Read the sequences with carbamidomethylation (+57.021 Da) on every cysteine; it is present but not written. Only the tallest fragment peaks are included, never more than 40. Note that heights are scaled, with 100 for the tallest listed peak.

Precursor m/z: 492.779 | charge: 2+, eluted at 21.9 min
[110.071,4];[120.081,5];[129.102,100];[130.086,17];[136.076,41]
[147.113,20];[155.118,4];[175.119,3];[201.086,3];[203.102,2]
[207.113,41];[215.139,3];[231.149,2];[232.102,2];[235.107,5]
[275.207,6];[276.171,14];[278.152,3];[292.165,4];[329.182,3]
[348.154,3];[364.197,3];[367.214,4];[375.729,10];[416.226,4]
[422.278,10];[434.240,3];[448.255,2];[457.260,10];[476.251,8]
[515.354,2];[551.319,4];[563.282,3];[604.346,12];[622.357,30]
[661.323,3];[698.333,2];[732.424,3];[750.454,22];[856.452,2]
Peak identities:
ion	m/z
Imm-F	120.081
y1-H2O	129.102
y1-NH3	130.086
Imm-Y	136.076
y1	147.113
AE internal	201.086
a2	207.113
b2	235.107
y2	275.207
FK internal	276.171
YK internal	292.165
KAE internal	329.182
AEF internal	348.154
y6-NH3++	367.214
y6++	375.729
b4-H2O	416.226
y3	422.278
b4	434.240
y7-H2O++	448.255
y7++	457.260
KAEF internal	476.251
y4	551.319
b5	563.282
y5-H2O	604.346
y5	622.357
y6	750.454
Possible sequences: {"AYKAEFKK": "99%"}
Chemical formula: C47H73N11O12 | Intensity explained: 91% | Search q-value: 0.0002 | From protein: Annexin A11 (ANXA11, P50995) | Position in protein: 313-320 | Taxon: Homo sapiens | Observed mass: 983.543 Da

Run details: The sample is from Homo sapiens. Experimental condition: run type: fraction series; material: kidney cortex biopsy, pooled; fraction: gel slice 13. The digestion used trypsin. Source instrument: Q Exactive HF.